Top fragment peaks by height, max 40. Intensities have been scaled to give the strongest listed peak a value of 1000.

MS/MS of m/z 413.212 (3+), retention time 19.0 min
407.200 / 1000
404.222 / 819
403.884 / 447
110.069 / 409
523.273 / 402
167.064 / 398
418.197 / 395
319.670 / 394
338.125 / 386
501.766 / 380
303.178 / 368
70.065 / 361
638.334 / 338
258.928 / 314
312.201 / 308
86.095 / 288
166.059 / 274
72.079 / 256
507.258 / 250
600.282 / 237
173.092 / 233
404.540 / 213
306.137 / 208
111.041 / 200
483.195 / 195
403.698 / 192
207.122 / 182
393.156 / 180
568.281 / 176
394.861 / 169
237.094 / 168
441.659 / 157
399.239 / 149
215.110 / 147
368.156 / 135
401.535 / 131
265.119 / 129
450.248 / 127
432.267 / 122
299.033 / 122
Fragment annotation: 303.178 [y3]; 404.222 [y4]; 638.334 [y6]; 319.670 [y6 2+]; 166.059 [b1]; 237.094 [b2]; 600.282 [b5]; 215.110 [y2-NH3]; 523.273 [y5-H2O]; 483.195 [b4-H2O]; 407.200 [precursor-H2O 3+]; 173.092 [internal AT]; 265.119 [internal TY]; 70.065 [P immonium]; 72.079 [V immonium]; 110.069 [H immonium]
Proposed sequence: [Formyl]-HATYVPHTAGR
Estimated confidence: 50%

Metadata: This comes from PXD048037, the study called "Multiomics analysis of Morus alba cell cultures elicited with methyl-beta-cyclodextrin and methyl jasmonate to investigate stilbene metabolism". Taxon: Morus alba. Sample details: material: suspension culture cells; extract: total protein, phenol extraction, tryptic digest; treatment: control (unelicited); time: 72 h. For digestion, trypsin was used. The mass spectrometer used was 6550 iFunnel Q-TOF LC/MS, with CID as the fragmentation method.